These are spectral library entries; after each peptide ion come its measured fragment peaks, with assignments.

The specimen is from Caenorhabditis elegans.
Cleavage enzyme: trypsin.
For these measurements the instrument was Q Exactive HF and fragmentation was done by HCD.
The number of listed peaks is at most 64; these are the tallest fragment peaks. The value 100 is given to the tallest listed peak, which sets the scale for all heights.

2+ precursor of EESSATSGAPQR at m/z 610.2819
91.06 5
97.20 14
101.07 7 immonium Q
102.06 23 a1
110.07 12
120.08 10
129.07 10 internal GA
129.10 28
141.10 5
147.08 11 internal SS-CO
157.06 12 internal SS-H2O
167.08 6
175.07 8 internal SS
175.12 17 y1
195.08 9
197.13 7
213.09 13
221.08 5
228.10 7
231.10 35 a2
239.09 18
241.08 37 b2-H2O
259.09 33 b2
272.17 58
277.09 5
285.01 8
286.10 10
299.06 14
328.11 19 b3-H2O
355.07 64
369.14 5
373.08 8
379.12 27
383.20 9 y3-NH3
397.14 23
400.23 55 y3
415.04 6
415.15 13 b4-H2O
457.91 10
458.19 4
468.17 13
471.27 11 y4
472.74 6
486.18 9 b5-H2O
528.29 53 y5
533.97 9
534.30 8
552.77 8
569.22 7
587.23 11 b6-H2O
592.27 6
592.77 6
615.32 76 y6
644.25 13
689.41 15
716.37 100 y7
753.94 39
774.37 8
787.41 39 y8
874.44 25 y9
889.40 12
915.42 15
961.47 58 y10
976.43 7
Assignment confidence: 0.99